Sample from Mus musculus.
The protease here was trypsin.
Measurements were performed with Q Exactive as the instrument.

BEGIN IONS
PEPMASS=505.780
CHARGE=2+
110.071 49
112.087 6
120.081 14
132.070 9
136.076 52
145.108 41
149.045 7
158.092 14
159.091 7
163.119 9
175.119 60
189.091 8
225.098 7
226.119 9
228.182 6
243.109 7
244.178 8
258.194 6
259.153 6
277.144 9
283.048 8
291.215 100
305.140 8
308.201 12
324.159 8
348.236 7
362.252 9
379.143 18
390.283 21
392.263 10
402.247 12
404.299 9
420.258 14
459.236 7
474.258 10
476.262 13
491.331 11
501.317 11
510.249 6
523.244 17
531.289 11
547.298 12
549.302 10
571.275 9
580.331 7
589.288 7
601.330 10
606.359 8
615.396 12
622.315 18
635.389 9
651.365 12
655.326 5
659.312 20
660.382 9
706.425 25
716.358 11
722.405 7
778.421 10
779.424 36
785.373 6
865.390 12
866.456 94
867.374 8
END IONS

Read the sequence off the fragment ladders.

In neutral form, the 2+ precursor at m/z 505.780 has a mass of 1009.545 Da.

From the C-terminus, the y series, with water plus one proton (19.018) as its origin:
y1 175.119: +156.101 = R
y? 635.389: +460.270 = residues left unassigned
y? 706.425: +71.036 = A
Subtract the last y ion from the whole peptide (MH+): 304.13 = C(+57.02) with the terminal +144.10

The b-ion series, read from the N-terminus, with a start of 1.007 (one proton):
b1 305.140: +304.133 = C(+57.02) with the terminal +144.10
b3 523.244: +218.104 = a gap consistent with A + F
b4 622.315: +99.071 = V
What remains between the final b ion and the whole peptide (MH+, less water)? 370.23 = residues left unassigned

b 523.244 plus y 635.389 differs from the neutral mass plus two protons by 147.07 = F
b 622.315 plus y 175.119 differs from the neutral mass plus two protons by 214.13 = a gap consistent with L/I + T

From these steps alone: [+144.1021]-C[+57.0215]AFV<gap 214.13>R.

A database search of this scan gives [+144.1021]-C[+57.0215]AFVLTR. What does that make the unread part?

214.13 = LT (calculated 214.132)
Whole peptide: calculated 1009.550 Da, measured 1009.545.

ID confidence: 99%
Matched peaks: y1 175.119 | y5 635.389 | y6 706.425 | b1 305.140 | b3 523.244 | b4 622.315 | y1-NH3 158.092 | a1 277.144 | Imm-R-NH3 112.087 | Imm-F 120.081 | tag ion 145.108